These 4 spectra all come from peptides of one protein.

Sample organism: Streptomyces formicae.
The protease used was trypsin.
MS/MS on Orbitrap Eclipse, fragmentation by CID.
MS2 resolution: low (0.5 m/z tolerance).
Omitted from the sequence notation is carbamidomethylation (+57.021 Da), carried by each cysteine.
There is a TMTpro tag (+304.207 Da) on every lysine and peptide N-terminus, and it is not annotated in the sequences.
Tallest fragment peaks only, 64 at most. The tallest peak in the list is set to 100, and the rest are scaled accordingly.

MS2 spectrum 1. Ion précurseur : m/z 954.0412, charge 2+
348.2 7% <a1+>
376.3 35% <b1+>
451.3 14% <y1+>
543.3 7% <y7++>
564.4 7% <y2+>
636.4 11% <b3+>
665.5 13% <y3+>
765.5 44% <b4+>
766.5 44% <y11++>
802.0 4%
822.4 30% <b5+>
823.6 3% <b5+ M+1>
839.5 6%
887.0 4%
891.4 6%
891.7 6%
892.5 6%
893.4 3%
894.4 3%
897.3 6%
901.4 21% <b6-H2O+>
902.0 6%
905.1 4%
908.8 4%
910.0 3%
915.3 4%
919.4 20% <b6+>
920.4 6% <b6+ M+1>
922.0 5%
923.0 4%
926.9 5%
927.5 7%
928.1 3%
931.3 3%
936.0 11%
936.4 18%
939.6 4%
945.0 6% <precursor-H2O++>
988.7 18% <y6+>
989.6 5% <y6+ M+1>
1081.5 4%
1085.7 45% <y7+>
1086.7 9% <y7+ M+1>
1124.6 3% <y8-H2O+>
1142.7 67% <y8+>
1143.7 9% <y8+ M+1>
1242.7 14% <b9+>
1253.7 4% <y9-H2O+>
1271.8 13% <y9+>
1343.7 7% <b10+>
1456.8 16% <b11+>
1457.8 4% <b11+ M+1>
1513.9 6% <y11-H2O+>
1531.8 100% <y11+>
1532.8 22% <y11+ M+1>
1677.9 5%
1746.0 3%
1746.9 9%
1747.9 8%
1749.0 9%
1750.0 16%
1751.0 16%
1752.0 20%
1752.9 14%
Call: APYEGPPPETLK (0.99)

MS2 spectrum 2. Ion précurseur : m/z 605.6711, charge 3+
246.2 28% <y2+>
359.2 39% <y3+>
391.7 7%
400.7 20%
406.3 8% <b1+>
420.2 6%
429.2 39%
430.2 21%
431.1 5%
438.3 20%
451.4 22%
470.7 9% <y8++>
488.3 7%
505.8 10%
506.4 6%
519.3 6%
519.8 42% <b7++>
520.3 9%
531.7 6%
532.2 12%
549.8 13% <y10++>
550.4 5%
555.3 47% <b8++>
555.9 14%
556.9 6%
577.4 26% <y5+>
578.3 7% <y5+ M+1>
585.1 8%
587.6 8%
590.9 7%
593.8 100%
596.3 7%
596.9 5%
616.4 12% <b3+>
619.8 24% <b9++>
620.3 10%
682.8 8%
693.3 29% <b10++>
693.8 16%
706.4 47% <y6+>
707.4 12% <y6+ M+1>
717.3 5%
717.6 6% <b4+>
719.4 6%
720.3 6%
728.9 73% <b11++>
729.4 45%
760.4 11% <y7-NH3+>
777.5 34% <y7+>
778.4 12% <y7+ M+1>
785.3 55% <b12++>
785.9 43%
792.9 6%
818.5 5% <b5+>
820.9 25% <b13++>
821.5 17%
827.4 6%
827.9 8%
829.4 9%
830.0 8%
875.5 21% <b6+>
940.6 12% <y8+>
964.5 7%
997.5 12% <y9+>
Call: TPLTTGYAEFALAR (0.99)

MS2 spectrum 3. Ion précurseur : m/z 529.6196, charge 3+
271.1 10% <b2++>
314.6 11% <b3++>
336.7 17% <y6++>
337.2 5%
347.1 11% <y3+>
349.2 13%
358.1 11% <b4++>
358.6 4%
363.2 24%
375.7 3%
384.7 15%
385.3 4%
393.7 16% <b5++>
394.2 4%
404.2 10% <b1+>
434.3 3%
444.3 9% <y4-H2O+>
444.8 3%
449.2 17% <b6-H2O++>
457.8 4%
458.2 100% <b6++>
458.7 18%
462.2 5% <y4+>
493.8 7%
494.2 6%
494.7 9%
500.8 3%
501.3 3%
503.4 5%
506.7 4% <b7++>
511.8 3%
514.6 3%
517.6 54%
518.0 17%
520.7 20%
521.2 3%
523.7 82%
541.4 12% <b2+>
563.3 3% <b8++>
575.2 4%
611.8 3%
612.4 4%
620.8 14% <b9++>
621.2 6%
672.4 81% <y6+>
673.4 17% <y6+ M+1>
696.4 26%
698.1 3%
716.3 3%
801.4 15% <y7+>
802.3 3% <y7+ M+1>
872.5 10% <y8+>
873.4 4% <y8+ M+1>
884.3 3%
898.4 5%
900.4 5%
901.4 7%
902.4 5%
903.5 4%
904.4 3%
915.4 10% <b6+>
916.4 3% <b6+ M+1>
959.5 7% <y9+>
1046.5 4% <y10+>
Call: VHSSAEPLDTAR (0.99)

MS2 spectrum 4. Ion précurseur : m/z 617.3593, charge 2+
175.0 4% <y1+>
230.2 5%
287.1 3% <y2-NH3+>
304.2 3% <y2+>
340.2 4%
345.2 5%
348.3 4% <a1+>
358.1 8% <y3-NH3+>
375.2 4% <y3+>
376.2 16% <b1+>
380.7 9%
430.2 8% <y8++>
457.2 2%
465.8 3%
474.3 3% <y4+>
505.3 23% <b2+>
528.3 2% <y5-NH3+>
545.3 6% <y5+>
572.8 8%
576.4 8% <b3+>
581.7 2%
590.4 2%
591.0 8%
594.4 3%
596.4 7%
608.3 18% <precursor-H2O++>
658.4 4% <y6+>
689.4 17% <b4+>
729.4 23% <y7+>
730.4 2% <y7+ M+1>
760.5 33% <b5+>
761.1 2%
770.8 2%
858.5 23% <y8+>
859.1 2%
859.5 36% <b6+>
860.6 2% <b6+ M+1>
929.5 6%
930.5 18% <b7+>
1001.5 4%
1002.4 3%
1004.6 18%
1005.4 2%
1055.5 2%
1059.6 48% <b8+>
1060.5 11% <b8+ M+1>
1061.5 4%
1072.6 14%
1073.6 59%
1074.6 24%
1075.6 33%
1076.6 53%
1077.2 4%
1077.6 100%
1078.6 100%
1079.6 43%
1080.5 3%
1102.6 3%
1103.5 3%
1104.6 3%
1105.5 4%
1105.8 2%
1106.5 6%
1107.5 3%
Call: AEALAVAER (0.99)

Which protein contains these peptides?
Putative Zinc-containing dehydrogenase (KY5_6962, A0A291QJI8).

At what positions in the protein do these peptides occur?
TPLTTGYAEFALAR (136-149), VHSSAEPLDTAR (301-312), AEALAVAER (313-321), APYEGPPPETLK (365-376).

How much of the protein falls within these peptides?
Residue count: 47 covered of 381 total (12%).